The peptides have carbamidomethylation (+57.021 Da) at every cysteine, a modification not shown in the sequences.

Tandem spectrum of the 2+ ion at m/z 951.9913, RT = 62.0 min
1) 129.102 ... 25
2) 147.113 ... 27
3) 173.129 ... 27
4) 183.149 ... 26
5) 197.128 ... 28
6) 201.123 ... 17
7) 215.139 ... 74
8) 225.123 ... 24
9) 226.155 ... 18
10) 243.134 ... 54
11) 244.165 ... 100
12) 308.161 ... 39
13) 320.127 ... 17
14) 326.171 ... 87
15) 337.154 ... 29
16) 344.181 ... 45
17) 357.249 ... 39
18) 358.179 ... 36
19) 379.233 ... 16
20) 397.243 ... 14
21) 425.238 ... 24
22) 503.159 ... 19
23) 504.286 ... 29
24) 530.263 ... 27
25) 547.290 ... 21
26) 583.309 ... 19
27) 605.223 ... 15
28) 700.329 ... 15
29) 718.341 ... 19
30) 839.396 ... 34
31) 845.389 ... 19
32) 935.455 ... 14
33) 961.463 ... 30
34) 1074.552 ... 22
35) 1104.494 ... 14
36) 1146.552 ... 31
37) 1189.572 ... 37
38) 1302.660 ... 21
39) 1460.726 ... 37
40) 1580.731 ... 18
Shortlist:
- ELTVGTLDLCESEVLPK (very high, 99%)
PTMs: only the fixed ones | Mass error: +1.3 ppm | Share of listed intensity explained: 60% | Cleavages seen: 10 of 16 | Precursor neutral mass: 1901.968 Da
Fragment assignments:
- 129.102: y1-H2O
- 147.113: y1
- 173.129: int TV-CO
- 201.123: int TV
- 215.139: a2
- 225.123: b2-H2O
- 226.155: y2-H2O
- 243.134: b2
- 244.165: y2
- 326.171: b3-H2O
- 344.181: b3
- 357.249: y3
- 425.238: b4-H2O
- 583.309: b6-H2O
- 961.463: y8
- 1074.552: y9
- 1189.572: y10
- 1302.660: y11
- 1460.726: y13

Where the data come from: The specimen is from Homo sapiens. Ion dissociation was performed by HCD.